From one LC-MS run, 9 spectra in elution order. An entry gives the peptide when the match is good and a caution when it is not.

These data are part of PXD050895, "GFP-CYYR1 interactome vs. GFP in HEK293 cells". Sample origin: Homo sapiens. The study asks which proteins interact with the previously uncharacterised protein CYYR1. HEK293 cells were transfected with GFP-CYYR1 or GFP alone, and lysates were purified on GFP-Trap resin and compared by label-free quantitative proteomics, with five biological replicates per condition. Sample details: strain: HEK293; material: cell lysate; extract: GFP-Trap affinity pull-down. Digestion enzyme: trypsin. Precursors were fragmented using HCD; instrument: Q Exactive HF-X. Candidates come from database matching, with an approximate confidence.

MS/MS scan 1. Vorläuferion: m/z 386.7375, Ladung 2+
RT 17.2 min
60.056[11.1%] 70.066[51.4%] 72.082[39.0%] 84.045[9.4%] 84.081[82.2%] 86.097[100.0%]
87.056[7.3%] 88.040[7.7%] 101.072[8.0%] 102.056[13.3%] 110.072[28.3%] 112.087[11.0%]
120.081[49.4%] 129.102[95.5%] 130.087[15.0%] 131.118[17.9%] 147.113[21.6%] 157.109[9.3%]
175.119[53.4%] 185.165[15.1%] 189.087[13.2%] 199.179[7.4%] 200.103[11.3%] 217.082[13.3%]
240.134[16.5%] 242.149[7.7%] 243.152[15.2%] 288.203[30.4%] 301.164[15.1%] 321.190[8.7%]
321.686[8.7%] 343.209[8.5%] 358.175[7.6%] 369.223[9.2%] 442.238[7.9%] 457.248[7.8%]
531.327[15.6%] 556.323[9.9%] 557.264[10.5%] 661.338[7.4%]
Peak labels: -
Match: none found

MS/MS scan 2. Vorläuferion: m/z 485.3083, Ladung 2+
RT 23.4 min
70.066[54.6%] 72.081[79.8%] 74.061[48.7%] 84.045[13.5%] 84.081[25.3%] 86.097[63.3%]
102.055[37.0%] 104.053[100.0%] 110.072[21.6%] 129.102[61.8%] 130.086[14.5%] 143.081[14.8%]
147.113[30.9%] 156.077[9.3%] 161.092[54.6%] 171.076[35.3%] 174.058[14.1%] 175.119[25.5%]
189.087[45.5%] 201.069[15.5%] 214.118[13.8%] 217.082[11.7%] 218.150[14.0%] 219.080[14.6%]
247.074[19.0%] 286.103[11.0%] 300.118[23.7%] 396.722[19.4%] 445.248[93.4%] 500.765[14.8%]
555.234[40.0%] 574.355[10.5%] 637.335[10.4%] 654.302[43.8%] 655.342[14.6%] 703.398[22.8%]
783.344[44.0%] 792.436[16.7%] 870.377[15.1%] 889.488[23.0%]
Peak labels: -
Match: no confident match

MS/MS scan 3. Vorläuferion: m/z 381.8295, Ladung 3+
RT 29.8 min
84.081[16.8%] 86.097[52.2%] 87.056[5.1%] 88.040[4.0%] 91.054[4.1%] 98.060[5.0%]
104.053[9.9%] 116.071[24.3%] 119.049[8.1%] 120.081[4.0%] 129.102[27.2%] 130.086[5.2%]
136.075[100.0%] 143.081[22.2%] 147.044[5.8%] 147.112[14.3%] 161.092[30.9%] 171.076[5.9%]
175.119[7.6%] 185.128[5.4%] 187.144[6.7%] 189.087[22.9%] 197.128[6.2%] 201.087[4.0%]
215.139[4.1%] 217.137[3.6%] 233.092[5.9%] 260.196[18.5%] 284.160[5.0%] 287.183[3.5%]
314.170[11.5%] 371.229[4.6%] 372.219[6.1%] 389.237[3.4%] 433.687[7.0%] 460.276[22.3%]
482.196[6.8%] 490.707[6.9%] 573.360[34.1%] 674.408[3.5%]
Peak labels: -
Match: none found

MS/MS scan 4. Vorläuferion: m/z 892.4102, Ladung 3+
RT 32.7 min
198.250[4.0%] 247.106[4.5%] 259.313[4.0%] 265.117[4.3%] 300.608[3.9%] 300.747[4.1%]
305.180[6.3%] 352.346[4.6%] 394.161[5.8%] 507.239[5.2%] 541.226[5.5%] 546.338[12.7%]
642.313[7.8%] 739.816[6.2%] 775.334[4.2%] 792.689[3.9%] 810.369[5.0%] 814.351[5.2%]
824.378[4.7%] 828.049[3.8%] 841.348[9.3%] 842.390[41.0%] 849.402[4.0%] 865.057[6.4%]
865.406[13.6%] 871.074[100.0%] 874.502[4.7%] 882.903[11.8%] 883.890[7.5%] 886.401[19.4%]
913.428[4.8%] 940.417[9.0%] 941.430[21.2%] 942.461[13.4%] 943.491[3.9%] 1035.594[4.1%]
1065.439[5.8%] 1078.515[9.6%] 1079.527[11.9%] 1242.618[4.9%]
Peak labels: -
Match: none found

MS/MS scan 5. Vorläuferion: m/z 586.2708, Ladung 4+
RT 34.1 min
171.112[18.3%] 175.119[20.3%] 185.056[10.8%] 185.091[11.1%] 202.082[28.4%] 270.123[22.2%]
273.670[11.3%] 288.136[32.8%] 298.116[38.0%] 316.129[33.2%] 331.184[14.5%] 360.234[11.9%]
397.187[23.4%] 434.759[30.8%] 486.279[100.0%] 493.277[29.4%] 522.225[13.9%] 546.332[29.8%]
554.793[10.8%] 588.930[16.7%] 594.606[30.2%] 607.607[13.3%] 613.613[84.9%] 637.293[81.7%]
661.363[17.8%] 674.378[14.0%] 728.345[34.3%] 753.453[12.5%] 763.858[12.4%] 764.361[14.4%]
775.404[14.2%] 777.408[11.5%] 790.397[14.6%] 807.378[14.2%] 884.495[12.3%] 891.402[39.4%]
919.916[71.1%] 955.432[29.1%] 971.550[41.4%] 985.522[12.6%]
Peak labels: -
Match: not identified

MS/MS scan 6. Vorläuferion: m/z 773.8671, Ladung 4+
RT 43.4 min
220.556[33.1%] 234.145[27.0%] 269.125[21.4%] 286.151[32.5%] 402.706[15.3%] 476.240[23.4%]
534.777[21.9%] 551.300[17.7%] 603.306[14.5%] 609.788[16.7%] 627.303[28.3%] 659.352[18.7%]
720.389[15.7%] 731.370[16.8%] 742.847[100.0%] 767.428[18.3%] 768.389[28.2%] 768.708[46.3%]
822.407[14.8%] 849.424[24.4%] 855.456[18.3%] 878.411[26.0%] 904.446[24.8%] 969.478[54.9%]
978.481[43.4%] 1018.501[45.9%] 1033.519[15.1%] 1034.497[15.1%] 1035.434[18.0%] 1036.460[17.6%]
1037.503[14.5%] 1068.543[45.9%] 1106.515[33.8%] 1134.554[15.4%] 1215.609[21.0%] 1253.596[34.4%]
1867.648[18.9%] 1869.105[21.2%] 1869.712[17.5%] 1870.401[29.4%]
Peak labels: -
Match: no reliable match

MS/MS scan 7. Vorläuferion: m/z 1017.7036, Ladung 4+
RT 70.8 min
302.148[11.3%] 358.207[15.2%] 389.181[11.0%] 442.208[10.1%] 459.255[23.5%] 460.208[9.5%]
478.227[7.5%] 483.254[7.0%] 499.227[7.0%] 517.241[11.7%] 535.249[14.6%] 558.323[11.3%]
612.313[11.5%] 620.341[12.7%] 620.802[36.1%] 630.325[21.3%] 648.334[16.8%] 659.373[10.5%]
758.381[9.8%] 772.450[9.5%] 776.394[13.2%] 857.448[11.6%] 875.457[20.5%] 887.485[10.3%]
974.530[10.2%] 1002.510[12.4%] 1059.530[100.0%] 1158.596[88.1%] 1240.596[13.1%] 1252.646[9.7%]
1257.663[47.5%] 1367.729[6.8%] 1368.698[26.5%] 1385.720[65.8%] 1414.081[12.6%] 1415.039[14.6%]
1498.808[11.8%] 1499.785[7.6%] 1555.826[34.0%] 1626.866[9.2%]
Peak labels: -
Match: not identified

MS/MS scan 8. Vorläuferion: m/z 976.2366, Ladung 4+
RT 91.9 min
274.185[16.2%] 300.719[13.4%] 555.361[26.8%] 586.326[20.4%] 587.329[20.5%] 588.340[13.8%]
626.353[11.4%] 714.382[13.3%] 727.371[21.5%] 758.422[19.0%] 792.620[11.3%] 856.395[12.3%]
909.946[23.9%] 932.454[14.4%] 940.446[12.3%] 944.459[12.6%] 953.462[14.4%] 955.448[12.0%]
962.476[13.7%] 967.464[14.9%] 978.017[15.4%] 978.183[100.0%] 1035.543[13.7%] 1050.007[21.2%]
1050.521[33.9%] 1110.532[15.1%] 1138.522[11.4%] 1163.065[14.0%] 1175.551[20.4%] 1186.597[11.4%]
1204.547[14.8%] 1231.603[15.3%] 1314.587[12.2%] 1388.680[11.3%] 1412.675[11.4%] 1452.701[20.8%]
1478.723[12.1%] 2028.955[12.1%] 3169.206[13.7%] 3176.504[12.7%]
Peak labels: -
Match: unidentified

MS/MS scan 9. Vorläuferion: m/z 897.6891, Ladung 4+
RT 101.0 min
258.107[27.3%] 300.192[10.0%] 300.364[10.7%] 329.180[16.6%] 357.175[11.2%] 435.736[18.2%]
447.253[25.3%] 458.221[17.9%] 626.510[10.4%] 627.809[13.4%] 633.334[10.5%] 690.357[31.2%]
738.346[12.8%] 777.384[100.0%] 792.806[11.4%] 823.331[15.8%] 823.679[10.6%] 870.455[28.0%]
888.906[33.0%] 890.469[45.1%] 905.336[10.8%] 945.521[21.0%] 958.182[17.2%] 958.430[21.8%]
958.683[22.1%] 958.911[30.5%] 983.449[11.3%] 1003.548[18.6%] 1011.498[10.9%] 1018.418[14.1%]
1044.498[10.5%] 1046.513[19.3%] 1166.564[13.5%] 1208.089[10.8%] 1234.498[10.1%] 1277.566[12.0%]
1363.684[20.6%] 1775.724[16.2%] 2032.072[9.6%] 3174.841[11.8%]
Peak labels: -
Match: no reliable match